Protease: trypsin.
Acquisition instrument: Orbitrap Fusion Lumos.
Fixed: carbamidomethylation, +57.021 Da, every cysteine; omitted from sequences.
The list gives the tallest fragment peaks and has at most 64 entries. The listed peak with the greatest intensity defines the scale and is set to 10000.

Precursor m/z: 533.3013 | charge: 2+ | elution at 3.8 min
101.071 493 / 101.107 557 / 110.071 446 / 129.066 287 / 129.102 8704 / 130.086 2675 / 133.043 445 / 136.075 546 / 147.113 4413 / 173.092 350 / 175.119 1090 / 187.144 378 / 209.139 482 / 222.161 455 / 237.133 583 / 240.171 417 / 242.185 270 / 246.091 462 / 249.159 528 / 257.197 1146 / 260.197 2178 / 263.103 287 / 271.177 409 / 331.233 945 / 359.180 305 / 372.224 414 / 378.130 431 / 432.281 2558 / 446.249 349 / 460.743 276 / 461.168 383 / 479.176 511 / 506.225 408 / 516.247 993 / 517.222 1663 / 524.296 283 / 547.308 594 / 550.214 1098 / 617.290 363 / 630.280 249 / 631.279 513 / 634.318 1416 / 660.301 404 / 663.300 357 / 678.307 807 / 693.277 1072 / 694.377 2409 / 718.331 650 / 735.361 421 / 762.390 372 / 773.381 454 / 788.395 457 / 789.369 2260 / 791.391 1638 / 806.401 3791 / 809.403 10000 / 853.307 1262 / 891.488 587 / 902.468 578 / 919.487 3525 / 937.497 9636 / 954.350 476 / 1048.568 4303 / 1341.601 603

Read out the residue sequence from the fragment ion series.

The precursor at m/z 533.3013 with charge 2+ has a neutral mass of 1064.588 Da.

y series | from C-terminus | start H2O + H+ (19.018):
y1 147.113: +128.095 = K
y2 260.197: +113.084 = L/I
y3 331.233: +71.036 = A
y4 432.281: +101.048 = T
y5 547.308: +115.027 = D
y6 694.377: +147.069 = F
y7 809.403: +115.026 = D
y8 937.497: +128.094 = K
Delta (MH+ - last y): 128.10 = K

b series read N-terminus first; origin at a proton (1.007):
b2 257.197: +256.190 = a mass that would fit K + K
b3 372.224: +115.027 = D
b5 634.318: +262.094 = a gap (could be D + F, or M + M, in either order)
b6 735.361: +101.043 = T
b7 806.401: +71.040 = A
b8 919.487: +113.086 = L/I
From the final b ion to the full peptide (MH+, water subtracted): 128.10 = K

The assignment is KKDFDTALK, and calculation gives its mass as 1064.587 Da. The steps do not tell L from I, so the letters chosen there are not shown by the ladders.

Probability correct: 0.99
Annotation:
  101.107 a1
  129.102 y1-H2O
  130.086 y1-NH3
  147.113 y1
  173.092 internal TA
  240.171 b2-NH3
  242.185 y2-H2O
  257.197 b2
  260.197 y2
  263.103 internal DF
  331.233 y3
  359.180 b6-H2O++
  372.224 b3
  378.130 internal DFD
  432.281 y4
  460.743 y8-NH3++
  479.176 internal DFDT
  506.225 internal KDFD
  524.296 p-H2O++
  547.308 y5
  617.290 b5-NH3
  634.318 b5
  694.377 y6
  735.361 b6
  788.395 b7-H2O
  789.369 b7-NH3
  791.391 y7-H2O
  806.401 b7
  809.403 y7
  891.488 a8
  902.468 b8-NH3
  919.487 b8
  937.497 y8